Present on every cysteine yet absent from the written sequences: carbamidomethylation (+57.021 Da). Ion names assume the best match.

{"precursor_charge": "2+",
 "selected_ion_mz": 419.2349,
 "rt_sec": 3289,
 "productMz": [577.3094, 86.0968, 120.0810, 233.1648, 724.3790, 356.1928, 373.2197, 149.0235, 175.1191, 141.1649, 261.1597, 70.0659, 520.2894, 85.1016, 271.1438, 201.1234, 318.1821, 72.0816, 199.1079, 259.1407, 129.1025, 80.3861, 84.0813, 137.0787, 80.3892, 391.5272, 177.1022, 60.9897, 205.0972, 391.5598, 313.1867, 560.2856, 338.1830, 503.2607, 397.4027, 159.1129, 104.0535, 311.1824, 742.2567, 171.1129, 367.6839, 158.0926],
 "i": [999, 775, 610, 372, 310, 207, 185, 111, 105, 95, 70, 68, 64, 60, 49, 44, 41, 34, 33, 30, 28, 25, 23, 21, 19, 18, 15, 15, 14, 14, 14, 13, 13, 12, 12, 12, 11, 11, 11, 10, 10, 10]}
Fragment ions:
| m/z | ion |
|---|---|
| 175.1191 | y1 |
| 373.2197 | y3 |
| 520.2894 | y4 |
| 577.3094 | y5 |
| 724.3790 | y6 |
| 261.1597 | b2 |
| 318.1821 | b3 |
| 158.0926 | y1-NH3 |
| 259.1407 | y2-NH3 |
| 356.1928 | y3-NH3 |
| 503.2607 | y4-NH3 |
| 560.2856 | y5-NH3 |
| 233.1648 | a2 |
| 171.1129 | int(PT-CO) |
| 177.1022 | int(FG-CO) |
| 199.1079 | int(PT) |
| 205.0972 | int(FG) |
| 70.0659 | P immonium |
| 86.0968 | L/I immonium |
| 120.0810 | F immonium |
ID: LFGFPTR (confident)
Elemental formula: C41H60N10O9
Theoretical neutral mass: 836.4545 Da
Precursor error: +0.9 ppm
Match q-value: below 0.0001
From protein: Holliday junction branch migration complex subunit RuvA (ruvA, A0A0B7GU66)
Observed mass: 836.455 Da
Order not shown by the fragments: P5-T6

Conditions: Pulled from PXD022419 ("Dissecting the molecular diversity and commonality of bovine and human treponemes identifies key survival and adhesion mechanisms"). Conditions of this sample: organism: Treponema phagedenis; material: cell pellet. Protein cleavage by trypsin. MS instrument: Q Exactive.